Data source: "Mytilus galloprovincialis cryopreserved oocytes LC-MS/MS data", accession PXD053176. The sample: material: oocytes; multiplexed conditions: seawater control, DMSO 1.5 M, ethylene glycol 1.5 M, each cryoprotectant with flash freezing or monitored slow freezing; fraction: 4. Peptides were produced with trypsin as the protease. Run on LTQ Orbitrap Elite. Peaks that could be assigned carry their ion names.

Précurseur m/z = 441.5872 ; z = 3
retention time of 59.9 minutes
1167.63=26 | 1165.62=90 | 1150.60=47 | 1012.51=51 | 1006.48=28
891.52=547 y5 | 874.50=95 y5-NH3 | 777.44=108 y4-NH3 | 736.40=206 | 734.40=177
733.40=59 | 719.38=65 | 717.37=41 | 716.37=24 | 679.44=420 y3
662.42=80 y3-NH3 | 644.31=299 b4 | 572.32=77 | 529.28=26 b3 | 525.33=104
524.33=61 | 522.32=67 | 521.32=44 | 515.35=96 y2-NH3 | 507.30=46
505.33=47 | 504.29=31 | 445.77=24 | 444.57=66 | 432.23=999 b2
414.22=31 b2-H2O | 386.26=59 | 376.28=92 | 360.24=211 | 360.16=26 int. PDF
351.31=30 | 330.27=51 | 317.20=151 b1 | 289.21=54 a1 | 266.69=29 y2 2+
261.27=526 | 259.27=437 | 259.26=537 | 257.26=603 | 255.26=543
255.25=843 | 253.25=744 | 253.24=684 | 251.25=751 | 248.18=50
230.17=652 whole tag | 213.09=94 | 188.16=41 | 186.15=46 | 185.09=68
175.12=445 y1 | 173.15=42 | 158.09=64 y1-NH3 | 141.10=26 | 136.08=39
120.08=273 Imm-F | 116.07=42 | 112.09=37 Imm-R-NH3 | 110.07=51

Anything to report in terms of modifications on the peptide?
Yes. Mods: a TMT 6/10/11-plex tag on the N-terminus and a TMT 6/10/11-plex tag on K6.

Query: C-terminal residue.
Arginine, i.e. R.

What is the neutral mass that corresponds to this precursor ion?
1321.740 Da, which is the difference m/z − 1.00728 multiplied by 3.

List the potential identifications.
(tmt)-SDPDFK(tmt)R
Match probability: 0.99
Alternative assignments: none found

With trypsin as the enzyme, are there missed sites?
1 skipped, after K6.

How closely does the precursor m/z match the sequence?
Error in ppm: +0.1 (calculated m/z 441.5871).

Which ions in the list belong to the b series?
b1, b2, b3 and b4.